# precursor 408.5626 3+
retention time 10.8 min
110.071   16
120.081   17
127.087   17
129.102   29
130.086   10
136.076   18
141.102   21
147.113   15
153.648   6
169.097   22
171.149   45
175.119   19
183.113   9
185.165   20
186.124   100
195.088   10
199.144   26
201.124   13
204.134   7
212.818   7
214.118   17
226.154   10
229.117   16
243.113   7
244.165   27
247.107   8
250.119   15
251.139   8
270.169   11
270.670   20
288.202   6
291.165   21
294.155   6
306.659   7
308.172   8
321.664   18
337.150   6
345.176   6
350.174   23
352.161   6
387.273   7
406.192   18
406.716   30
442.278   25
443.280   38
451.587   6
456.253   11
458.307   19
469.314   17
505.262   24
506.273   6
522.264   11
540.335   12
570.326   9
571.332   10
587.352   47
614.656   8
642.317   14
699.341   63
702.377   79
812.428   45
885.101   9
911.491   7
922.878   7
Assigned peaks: 186.124 [a2]; 699.341 [y7]; 812.428 [y8]; 406.716 [y8²⁺]; 129.102 [y1-H2O]; 505.262 [y5]; 350.174 [y7²⁺]; 291.165 [y3]; 406.192 [y4]; 321.664 [y6²⁺]; 214.118 [b2]; 110.071 [immonium H]; 147.113 [y1]; 642.317 [y6]; 456.253 [y9²⁺]; 195.088 [y4-NH3²⁺]; 130.086 [y1-NH3]; 308.172 [int(IGH)]; 204.134 [y2]; 911.491 [y9]; 294.155 [int(GHV)]; 352.161 [int(HVD)]
Top hit: NVVVIGHVDSGK (very high)
Calculated monoisotopic mass: 1222.6670 Da | Share of listed intensity explained: 42% | Cleavages seen: 10 of 11 | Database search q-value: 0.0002 | Species: Saccharomyces cerevisiae | Measured neutral mass: 1222.666 Da | Peptide ends: one end was not made by the enzyme | Residues the ladder does not order: N1-V2

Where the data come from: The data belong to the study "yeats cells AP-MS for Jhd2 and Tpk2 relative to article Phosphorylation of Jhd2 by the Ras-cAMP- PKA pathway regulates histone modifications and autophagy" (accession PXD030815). Sample source (organism): Saccharomyces cerevisiae. Sample details: material: affinity-purified protein complexes from cell lysate; medium: YPD rich medium; time: grown to OD600 1.0; extract: anti-FLAG or IgG bead affinity purification, on-bead trypsin digest. The proteins had been digested by trypsin. Run on Q Exactive HF, fragmented with HCD.